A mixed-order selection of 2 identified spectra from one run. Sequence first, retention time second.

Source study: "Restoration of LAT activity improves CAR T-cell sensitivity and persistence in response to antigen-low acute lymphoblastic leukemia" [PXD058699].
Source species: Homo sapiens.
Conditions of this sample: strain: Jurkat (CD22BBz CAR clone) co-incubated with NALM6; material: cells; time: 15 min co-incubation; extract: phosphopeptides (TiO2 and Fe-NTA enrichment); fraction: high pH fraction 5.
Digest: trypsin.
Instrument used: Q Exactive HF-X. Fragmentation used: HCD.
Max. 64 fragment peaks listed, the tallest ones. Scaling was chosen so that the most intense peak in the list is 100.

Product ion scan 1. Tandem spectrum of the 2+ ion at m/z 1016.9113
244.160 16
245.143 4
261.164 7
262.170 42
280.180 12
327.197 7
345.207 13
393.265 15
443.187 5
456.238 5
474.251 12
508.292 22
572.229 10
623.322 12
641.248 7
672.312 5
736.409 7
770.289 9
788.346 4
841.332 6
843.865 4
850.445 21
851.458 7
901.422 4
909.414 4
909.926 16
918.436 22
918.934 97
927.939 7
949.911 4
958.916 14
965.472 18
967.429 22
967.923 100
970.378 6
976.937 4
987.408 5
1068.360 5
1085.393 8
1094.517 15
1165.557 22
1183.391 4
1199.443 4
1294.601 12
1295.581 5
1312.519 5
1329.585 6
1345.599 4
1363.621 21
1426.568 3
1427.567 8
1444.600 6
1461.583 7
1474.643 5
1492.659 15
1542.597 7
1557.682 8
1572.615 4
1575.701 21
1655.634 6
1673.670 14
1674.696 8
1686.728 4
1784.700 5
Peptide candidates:
#1 K(+4)ET(ph)ES(ph)EAEDNLDDLEK(+4) (0.99)
Annotated peaks:
mz,ion
244.160,b2-H2O
245.143,b2-NH3
262.170,b2
280.180,y2
345.207,b3-H3PO4
393.265,y3
443.187,b3
474.251,b4-H3PO4
508.292,y4
572.229,b4
623.322,y5
641.248,b5-H3PO4
736.409,y6
770.289,b6-H3PO4
841.332,b7-H3PO4
850.445,y7
965.472,y8
967.923,prec-H3PO4^2
970.378,b8-H3PO4
1068.360,b8
1085.393,b9-H3PO4
1094.517,y9
1165.557,y10
1183.391,b9
1199.443,b10-H3PO4
1294.601,y11
1312.519,b11-H3PO4
1363.621,y12-H3PO4
1427.567,b12-H3PO4
1461.583,y12
1492.659,y13-H3PO4
1542.597,b13-H3PO4
1572.615,y13-H2O
1673.670,y14-H3PO4
1784.700,b15-H3PO4
Eluted at 65.6 min

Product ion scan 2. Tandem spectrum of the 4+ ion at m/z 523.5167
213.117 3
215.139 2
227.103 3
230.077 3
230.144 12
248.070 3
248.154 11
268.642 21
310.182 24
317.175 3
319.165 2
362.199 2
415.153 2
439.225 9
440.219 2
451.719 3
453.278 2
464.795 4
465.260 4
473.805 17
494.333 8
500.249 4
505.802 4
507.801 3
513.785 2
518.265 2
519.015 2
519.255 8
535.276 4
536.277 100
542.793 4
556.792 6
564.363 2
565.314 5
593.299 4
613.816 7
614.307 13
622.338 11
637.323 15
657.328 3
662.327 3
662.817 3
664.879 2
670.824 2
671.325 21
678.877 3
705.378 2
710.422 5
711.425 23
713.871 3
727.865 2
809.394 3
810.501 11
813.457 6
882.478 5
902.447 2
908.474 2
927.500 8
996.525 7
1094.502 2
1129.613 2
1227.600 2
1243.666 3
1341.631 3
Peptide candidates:
#1 DK(+4)S(ph)PVR(+6)EPIDNLTPEER(+6) (0.99)
Annotated peaks:
mz,ion
215.139,int. LT
227.103,int. EP
230.077,int. DN
230.144,b2-H2O
248.154,b2
268.642,y4^2
310.182,y2
317.175,b3-H3PO4
319.165,y5^2
415.153,b3
439.225,y3
451.719,b7^2
500.249,b8^2
507.801,b9-H3PO4^2
518.265,y4-H2O
519.015,prec-H2O^4
536.277,y4
556.792,b9^2
565.314,b10-H3PO4^2
614.307,b10^2
622.338,b11-H3PO4^2
637.323,y5
662.327,b11-H2O^2
662.817,b11-NH3^2
671.325,b11^2
678.877,b12-H3PO4^2
727.865,b12^2
902.447,b7
1129.613,b10-H3PO4
1227.600,b10
1243.666,b11-H3PO4
1341.631,b11
Eluted at 56.4 min